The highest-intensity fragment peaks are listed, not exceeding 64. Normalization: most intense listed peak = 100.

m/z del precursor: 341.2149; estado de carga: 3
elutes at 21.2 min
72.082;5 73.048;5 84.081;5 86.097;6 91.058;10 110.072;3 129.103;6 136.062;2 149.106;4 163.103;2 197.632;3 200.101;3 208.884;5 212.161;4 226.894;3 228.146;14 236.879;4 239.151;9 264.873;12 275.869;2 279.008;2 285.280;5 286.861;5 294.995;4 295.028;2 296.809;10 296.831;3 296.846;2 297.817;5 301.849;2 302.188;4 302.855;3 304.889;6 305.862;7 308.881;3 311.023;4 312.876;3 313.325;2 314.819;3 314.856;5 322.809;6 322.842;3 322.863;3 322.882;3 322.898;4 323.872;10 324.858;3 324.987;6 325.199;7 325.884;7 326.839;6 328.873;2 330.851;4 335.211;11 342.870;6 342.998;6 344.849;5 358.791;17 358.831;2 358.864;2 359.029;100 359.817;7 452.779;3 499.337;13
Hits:
#1 RAPPTPRKV: fairly confident
Modified residues: none; Molecular formula: C45H80N16O11; Calculated mass: 1020.6192 Da; Bond coverage: 4 of 8; Protein: PHD finger protein 10 (PHF10, Q8WUB8); Position in protein: 480-488; Species: Homo sapiens; Neutral mass: 1020.623 Da
Peak annotations: y4 (499.337); b2 +RA (228.146); b3 +P (325.199); b3²⁺ (163.103); b8²⁺ (452.779); p-H2O³⁺ (335.211); imm. V (72.082); imm. K-NH3 (84.081)

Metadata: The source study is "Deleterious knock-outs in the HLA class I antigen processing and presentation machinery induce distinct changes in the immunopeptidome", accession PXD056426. The sample material stems from Homo sapiens. The study examines how knocking out single genes of the HLA class I antigen processing and presentation machinery (B2M, TAP1, TAP2, TAPBP, IRF2, PDIA3, ERAP1, GANAB, SPPL3, CANX, CALR) in isogenic HAP1 cells changes the presented immunopeptidome compared with wild type cells. Three biological replicates per clone were immunoprecipitated for HLA-I peptides and measured by DDA and DIA, alongside shotgun proteomics. The sample: strain: HAP1; material: cultured cells; extract: HLA class I immunopeptides (W6/32 immunoprecipitation). No protease digestion was performed before the peptides were measured. The mass spectrometer used was Q Exactive HF, with HCD as the fragmentation method.